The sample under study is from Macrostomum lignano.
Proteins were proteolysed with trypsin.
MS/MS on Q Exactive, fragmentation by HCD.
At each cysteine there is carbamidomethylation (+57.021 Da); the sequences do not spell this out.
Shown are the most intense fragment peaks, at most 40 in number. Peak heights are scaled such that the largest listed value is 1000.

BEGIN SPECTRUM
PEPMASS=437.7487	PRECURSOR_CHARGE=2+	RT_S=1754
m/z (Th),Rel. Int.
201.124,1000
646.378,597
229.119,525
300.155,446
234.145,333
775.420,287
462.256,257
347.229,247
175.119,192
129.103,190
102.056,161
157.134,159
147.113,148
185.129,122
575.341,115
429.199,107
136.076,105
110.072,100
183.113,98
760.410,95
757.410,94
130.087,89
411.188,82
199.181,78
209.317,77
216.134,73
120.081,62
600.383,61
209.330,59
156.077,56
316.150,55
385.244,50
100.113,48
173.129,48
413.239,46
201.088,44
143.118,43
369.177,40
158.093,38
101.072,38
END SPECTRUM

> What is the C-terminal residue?
Residue: lysine (K).

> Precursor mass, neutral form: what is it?
873.483 Da. Working: subtract the proton mass 1.00728 from the m/z, then multiply by 2.

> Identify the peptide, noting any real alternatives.
VEAIDLSK (99%)

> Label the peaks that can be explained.
147.113 y1 +K, 234.145 y2 +S, 347.229 y3 +L, 462.256 y4 +D, 575.341 y5 +I, 646.378 y6 +A, 775.420 y7 +E, 229.119 b2 +VE, 300.155 b3 +A, 413.239 b4 +I, 129.103 y1-H2O, 130.087 y1-NH3, 216.134 y2-H2O, 757.410 y7-H2O, 201.124 a2, 385.244 a4, 157.134 internal AI-CO, 185.129 internal AI, 201.088 internal EA, 316.150 internal DLS, 429.199 internal EAID, 102.056 Imm-E

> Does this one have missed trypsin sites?
No site was missed.

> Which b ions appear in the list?
b2, b3 and b4.

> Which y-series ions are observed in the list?
y1, y2, y3, y4, y5, y6 and y7.

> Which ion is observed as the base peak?
Assignment for m/z 201.124: a2, i.e. the first 2 residues (VE), charge 1+, minus CO.